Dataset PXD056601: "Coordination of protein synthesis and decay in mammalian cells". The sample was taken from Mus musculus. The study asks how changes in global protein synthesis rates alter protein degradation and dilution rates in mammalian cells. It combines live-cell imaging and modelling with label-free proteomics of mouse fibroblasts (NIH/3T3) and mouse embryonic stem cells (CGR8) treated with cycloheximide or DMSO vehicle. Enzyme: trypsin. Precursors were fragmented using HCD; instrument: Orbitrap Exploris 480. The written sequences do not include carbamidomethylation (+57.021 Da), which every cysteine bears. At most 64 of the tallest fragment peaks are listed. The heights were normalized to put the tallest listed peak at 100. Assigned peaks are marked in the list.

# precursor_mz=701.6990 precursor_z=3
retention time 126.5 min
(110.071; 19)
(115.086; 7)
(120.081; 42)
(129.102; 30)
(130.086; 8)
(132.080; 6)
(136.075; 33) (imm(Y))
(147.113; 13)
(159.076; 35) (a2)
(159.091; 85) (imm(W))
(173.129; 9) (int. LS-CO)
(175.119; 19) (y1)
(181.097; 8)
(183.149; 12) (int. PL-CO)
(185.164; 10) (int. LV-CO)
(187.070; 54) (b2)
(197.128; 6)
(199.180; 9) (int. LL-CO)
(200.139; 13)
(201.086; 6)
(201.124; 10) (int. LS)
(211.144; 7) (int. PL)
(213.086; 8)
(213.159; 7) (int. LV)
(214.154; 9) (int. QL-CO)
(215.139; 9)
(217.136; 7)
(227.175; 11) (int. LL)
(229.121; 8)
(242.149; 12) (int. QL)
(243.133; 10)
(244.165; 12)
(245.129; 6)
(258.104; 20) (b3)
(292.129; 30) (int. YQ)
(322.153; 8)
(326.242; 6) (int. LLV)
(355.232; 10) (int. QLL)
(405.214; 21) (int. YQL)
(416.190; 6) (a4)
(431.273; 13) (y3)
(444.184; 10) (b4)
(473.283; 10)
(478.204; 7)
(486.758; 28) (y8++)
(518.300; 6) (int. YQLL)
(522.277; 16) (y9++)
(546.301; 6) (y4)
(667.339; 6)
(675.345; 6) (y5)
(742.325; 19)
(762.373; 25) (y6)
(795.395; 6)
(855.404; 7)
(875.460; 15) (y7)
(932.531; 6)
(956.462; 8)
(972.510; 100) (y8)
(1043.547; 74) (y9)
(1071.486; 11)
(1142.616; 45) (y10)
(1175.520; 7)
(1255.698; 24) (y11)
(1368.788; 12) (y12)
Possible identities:
- DAAWYQLLVAPLSEDQKR | 99%
Modifications: none
Chemical formula: C95H147N25O29
Theoretical neutral mass: 2102.0797 Da
Bonds covered: 14 of 17
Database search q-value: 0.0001
Taxon: Mus musculus
Order not fixed by the main ion series: D1-A2, Y5-Q6, Q16-K17